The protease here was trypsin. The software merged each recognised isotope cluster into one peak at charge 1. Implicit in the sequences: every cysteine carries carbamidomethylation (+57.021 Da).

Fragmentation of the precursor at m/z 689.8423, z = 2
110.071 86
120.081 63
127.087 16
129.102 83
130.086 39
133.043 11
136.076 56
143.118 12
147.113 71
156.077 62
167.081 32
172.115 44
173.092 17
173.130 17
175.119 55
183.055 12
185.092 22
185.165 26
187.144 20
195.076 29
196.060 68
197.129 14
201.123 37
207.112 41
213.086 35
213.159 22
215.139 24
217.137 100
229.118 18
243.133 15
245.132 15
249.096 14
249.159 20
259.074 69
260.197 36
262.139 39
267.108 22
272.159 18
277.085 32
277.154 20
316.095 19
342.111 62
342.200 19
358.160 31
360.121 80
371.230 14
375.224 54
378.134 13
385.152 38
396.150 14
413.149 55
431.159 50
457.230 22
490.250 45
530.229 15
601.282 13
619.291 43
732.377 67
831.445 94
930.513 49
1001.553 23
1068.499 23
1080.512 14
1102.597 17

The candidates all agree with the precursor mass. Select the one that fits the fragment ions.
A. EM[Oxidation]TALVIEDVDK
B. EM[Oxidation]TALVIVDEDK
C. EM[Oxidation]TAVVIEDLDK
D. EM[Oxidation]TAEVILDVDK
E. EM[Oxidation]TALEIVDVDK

Answer: C
b and y ions matched in the spectrum: 7 for A, 7 for B, 12 for C, 7 for D and 7 for E.

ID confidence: 0.99
Assignments: y1-H2O (129.10), y1-NH3 (130.09), y1 (147.11), b2-CH4SO (213.09), b2-H2O (259.07), y2 (262.14), int. TAV (272.16), b2 (277.09), int. VIE (342.20), int. IED (358.16), b3-H2O (360.12), int. TAVV (371.23), y3 (375.22), b3 (378.13), b4-H2O (431.16), int. VIED (457.23), y4 (490.25), b5-H2O (530.23), y5-H2O (601.28), y5 (619.29), y6 (732.38), y7 (831.45), y8 (930.51), y9 (1001.55), y10 (1102.60)